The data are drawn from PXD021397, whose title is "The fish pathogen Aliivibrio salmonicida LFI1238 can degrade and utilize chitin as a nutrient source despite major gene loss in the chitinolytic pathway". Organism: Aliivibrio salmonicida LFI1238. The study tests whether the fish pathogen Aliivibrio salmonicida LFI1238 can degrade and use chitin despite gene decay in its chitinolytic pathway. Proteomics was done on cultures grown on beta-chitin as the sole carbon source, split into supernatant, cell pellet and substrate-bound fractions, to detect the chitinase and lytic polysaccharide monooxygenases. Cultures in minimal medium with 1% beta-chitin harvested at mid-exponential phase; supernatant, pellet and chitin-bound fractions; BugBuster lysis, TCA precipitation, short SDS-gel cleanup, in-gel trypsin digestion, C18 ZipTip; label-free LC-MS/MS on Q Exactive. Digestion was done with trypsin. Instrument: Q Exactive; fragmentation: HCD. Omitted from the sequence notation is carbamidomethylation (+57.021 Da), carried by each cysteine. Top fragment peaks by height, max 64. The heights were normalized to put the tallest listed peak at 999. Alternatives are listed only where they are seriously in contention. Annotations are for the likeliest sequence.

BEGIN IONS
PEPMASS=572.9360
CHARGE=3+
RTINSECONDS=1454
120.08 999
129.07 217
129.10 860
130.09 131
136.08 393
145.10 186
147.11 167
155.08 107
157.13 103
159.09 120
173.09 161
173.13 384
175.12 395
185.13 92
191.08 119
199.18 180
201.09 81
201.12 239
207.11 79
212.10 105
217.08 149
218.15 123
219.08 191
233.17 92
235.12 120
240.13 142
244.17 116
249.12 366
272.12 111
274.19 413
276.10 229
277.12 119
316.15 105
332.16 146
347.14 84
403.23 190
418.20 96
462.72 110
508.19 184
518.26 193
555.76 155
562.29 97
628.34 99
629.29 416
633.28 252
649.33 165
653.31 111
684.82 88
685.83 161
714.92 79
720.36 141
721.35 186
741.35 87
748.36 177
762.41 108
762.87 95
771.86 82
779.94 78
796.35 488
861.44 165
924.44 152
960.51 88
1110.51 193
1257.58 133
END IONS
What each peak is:
ion	m/z
F immonium	120.08
y6	796.35
y10++	629.29
y2	274.19
y1	175.12
Y immonium	136.08
y5	633.28
b3	276.10
b2	129.07
y4	518.26
y9	1110.51
int AM[+15.9949]	219.08
y3	403.23
y12++	721.35
y11++	685.83
y9++	555.76
y7	924.44
int M[+15.9949]AL	332.16
y10	1257.58
int AM[+15.9949]-CO	191.08
y7++	462.72
b3-CH4SO	212.10
int AL-CO	157.13
int AL	185.13
b4	347.14
Putative IDs:
#1 GAM[+15.9949]ALFGEKYDDEVR - confident
Modified residues: oxidation on M3
Elemental formula: C74H113N19O26S
Precursor error: +2.1 ppm
Share of listed intensity explained: 50%
Backbone bonds with an ion: 12 of 14
From protein: Alanine--tRNA ligase (alaS, B6ENH9)
Location: 638-652
Taxon: Aliivibrio salmonicida
Another precursor seems to contribute: FESEVYVLSKDEGGR, 3+, precursor 572.28. Ions: b2 277.12, y4 418.20, y7 748.36, y8 861.44, y9 960.51